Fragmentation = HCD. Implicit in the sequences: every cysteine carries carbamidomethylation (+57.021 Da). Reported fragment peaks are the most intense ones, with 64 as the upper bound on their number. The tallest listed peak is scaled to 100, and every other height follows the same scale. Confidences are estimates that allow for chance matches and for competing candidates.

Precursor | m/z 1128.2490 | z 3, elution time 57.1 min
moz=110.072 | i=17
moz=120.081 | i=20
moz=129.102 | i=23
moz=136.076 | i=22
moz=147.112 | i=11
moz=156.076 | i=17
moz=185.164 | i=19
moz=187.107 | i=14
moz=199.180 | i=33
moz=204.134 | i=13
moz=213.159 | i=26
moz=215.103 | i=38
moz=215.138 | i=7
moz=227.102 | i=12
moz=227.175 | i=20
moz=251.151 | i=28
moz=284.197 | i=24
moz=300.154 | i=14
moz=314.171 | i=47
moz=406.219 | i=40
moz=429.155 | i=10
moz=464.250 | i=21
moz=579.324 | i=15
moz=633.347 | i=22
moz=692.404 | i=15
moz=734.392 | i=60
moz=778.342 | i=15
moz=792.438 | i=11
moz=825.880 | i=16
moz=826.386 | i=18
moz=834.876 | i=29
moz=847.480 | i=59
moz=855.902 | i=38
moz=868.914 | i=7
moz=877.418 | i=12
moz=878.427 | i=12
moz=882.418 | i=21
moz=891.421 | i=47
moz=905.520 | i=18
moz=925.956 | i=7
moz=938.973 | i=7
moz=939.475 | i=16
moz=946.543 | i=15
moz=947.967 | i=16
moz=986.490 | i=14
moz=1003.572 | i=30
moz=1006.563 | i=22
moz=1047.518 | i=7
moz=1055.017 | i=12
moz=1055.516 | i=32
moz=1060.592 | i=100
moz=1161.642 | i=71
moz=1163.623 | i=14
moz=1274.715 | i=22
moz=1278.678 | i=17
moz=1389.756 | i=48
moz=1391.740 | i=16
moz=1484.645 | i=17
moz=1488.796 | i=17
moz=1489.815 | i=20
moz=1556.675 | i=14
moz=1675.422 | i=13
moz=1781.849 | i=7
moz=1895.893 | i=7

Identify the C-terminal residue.
Histidine (H).

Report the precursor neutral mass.
It comes to 3381.725 Da, via (m/z − 1.00728) × 3.

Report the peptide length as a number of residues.
31 residues in total.

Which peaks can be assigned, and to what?
156.076 y(1), 406.219 y(3), 633.347 y(5), 734.392 y(6), 847.480 y(7), 946.543 y(8), 1003.572 y(9), 1060.592 y(10), 1161.642 y(11), 1274.715 y(12), 1389.756 y(13), 1488.796 y(14), 227.175 b(2), 284.197 b(3), 986.490 b(9), 855.902 b(15)++, 1781.849 b(16), 891.421 b(16)++, 947.967 b(17)++, 1055.017 b(19)++, 251.151 y(2)-H2O, 792.438 y(15)-H2O++, 882.418 b(16)-H2O++, 938.973 b(17)-H2O++, 199.180 a(2), 185.164 internal LV-CO, 187.107 internal VD-CO, 213.159 internal LV, 215.103 internal VD, 215.138 internal LT, 300.154 internal DAL, 110.072 Imm-H, 120.081 Imm-F, 136.076 Imm-Y, 939.475 b(17)-H2O++ isotope

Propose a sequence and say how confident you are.
LLGSYSDLHYGFLEDALVDLTGGVITNIHLH
P(correct): 99%

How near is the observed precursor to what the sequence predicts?
Theoretical m/z 1128.2488; mass error +0.2 ppm.

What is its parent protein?
Calpain-13 (CAPN13, Q6MZZ7), residues 176 to 206.